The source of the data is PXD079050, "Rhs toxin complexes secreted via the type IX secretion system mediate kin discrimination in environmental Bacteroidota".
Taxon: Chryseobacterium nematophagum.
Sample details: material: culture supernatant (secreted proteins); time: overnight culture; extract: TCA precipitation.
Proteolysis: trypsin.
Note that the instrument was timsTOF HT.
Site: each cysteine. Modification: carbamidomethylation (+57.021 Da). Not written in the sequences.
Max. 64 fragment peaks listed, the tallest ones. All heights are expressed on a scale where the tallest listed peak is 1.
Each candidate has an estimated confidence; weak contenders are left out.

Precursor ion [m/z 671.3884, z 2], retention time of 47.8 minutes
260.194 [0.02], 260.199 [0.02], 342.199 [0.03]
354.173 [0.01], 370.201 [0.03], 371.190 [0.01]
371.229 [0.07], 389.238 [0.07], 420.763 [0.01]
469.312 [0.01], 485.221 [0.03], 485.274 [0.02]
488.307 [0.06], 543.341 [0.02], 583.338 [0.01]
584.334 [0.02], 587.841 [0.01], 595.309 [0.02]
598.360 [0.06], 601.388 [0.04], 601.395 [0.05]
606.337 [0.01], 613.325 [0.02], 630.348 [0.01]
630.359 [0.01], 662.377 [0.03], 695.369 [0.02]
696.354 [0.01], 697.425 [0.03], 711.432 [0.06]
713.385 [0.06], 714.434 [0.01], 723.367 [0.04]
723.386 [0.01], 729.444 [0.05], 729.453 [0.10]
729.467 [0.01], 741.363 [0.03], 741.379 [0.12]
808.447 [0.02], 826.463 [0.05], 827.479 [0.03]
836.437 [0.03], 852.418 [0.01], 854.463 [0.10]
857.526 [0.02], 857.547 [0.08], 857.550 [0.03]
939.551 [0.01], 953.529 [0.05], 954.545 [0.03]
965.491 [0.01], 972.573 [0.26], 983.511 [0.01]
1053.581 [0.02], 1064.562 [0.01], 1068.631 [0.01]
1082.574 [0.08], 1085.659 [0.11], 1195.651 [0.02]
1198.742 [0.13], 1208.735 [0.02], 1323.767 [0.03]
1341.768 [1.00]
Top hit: KNEPKGSIVEIK, probability 90%
Calculated mass: 1340.7664 Da
Mass error: -3.1 ppm
Share of listed intensity explained: 52%
Bond coverage: 5 of 11
Neutral mass: 1340.762 Da
Labelled peaks:
260.20: y2
389.24: y3
488.31: y4
601.40: y5
741.38: b7
371.19: b7++
854.46: b8
953.53: b9
1082.57: b10
1195.65: b11
371.23: y3-H2O
354.17: b3-H2O
723.39: b7-H2O
1064.56: b10-H2O
713.39: a7
662.38: p-H2O++
1341.77: p
342.20: internal-IVE